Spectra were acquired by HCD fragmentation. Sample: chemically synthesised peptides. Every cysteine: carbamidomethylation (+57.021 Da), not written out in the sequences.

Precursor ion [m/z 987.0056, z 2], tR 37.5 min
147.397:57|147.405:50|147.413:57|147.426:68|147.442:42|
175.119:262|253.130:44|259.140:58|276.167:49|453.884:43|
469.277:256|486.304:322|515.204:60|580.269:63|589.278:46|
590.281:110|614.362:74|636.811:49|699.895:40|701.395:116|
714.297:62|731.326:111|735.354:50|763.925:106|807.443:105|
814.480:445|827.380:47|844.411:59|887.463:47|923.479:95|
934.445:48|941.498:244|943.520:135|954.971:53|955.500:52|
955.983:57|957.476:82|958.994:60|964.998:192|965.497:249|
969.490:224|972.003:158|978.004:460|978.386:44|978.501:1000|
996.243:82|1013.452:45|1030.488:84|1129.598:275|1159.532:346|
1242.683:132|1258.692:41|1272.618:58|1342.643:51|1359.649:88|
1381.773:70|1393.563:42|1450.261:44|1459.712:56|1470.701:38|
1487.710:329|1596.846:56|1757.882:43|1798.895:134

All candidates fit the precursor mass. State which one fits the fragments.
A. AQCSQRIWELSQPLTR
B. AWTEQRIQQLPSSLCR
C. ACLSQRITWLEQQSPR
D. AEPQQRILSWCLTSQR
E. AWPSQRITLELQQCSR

A.

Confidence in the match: 99%
Identified fragments: {"175.119": "y1", "259.140": "y2-17", "276.167": "y2", "469.277": "y4-17", "486.304": "y4", "580.269": "b9^2+", "614.362": "y5", "636.811": "b10^2+", "699.895": "y11^2+", "701.395": "y6", "714.297": "b6-17", "731.326": "b6", "735.354": "b12-18^2+", "763.925": "y12^2+", "807.443": "y13^2+", "814.480": "y7", "827.380": "b7-17", "844.411": "b7", "887.463": "y14^2+", "943.520": "y8", "978.004": "parent-18^2+", "978.501": "parent-17^2+", "1030.488": "b8", "1129.598": "y9", "1159.532": "b9", "1242.683": "y10", "1272.618": "b10", "1359.649": "b11", "1459.712": "a12", "1487.710": "b12", "1596.846": "y13-17", "1798.895": "b15"}